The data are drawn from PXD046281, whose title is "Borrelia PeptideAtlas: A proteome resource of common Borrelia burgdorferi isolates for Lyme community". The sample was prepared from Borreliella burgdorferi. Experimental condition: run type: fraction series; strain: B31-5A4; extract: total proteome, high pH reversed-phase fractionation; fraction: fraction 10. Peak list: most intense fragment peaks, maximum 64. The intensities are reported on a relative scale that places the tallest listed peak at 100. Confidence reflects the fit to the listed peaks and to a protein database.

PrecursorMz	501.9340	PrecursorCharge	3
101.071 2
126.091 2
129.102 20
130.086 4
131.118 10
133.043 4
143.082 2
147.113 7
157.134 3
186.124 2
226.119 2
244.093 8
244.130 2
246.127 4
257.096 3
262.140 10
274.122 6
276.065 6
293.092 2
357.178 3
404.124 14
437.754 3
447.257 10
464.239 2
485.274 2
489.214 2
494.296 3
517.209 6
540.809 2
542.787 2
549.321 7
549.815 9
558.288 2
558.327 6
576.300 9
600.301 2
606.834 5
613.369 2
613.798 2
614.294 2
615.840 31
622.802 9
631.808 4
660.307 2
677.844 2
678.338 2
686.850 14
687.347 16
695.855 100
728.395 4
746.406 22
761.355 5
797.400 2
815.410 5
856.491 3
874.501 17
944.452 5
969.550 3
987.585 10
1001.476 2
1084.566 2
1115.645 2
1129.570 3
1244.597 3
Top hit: unidentified
Measured neutral mass: 1502.780 Da